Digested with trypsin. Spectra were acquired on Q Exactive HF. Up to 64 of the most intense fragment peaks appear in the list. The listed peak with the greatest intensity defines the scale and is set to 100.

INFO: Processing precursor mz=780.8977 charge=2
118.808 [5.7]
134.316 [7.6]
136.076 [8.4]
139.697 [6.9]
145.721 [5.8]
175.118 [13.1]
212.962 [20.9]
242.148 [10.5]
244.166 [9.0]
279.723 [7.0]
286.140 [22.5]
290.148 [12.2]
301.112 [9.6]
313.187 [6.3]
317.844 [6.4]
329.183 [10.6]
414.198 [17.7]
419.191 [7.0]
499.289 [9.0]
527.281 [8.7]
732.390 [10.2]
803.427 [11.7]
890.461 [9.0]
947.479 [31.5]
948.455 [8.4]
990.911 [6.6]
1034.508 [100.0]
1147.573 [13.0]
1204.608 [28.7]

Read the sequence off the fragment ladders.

Precursor m/z = 780.8977, charge = 2+, neutral mass = 1559.781 Da.

Beginning at water plus a proton (19.018), read the y ions from the C-terminus:
y1 175.118: +156.100 = R
y2 290.148: +115.030 = D
y3 419.191: +129.043 = E
y 732.390: +313.199 = a gap (residues unknown)
y 803.427: +71.037 = A
y 890.461: +87.034 = S
y 947.479: +57.018 = G
y 1034.508: +87.029 = S
y 1147.573: +113.065 = L/I
y 1204.608: +57.035 = G
From the final y ion to the whole peptide (MH+): 356.18 = a gap (residues unknown)

The b series is read from the N-terminus and starts from a proton (1.007):
b 286.140: +285.133 = possibly E + R, or V + W
b 414.198: +128.058 = possibly Q, or A + G
b 527.281: +113.083 = L/I

Given the precursor mass, the b ion at 286.140 and the y ion at 1204.608 break bonds that are 71.05 apart: A

Combined: [gap 285.133]AGLSGSA[gap 313.199]EDR. These steps give only the mass of each gap. L stands for leucine or isoleucine, which have the same mass.

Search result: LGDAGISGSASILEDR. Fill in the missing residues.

285.133: LGD, 285.132 by calculation
313.199: SIL, 313.200 by calculation
Total: 1559.779 Da calculated, 1559.781 Da from the precursor.

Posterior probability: 0.99
Ion assignments:
175.118	y1
242.148	int. AGI
286.140	b3
290.148	y2
301.112	int. GDAG
329.183	int. AGIS
414.198	b5
419.191	y3
499.289	a6
527.281	b6
732.390	y6
803.427	y7
890.461	y8
947.479	y9
1034.508	y10
1147.573	y11
1204.608	y12